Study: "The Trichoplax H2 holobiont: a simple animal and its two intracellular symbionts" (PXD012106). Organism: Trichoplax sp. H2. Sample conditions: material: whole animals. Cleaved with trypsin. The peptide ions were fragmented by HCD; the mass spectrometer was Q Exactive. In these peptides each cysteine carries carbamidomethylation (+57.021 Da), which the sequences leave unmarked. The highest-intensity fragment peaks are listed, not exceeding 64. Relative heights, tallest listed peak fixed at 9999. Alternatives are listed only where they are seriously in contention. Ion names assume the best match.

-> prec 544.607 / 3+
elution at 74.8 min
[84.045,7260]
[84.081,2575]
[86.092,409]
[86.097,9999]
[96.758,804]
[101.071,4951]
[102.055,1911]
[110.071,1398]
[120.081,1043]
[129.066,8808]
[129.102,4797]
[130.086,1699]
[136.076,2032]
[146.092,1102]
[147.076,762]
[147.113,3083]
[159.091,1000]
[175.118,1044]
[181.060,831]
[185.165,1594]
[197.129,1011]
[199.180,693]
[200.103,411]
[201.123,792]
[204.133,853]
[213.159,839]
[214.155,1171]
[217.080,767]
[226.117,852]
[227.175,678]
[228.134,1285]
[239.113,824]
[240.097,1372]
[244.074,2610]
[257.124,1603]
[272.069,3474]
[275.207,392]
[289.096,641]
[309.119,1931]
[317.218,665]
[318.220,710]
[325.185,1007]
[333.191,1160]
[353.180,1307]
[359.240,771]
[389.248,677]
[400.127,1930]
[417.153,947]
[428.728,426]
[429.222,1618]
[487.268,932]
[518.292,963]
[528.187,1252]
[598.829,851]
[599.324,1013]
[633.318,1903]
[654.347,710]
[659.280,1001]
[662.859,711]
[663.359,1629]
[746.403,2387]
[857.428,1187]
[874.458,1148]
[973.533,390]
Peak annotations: 147.113: y1 +K, 275.207: y2 +K, 389.248: y3 +N, 518.292: y4 +E, 633.318: y5 +D, 746.403: y6 +L, 874.458: y7 +Q, 973.533: y8 +V, 487.268: y8++, 659.280: b5, 129.102: y1-H2O, 130.086: y1-NH3, 857.428: y7-NH3, 428.728: y7-H2O++, 429.222: y7-NH3++, 598.829: y10-H2O++, 599.324: y10-NH3++, 662.859: y11-H2O++, 663.359: y11-NH3++, 272.069: b2-H2O, 400.127: b3-H2O, 528.187: b4-H2O, 102.055: a1, 417.153: CQQ internal, 84.045: E-H2O immonium, 84.081: K-NH3 immonium, 86.097: L/I immonium, 101.071: Q immonium
Possible sequences: {"ECQQIVQLDENKK": "high"}
Share of listed intensity explained: 57%; Bond coverage: 8 of 12; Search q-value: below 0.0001; From protein: Spectrin beta chain (TRIADDRAFT_33212, B3SCB9); Protein positions: 1759-1771; Residues whose order the peaks leave open: E1-I5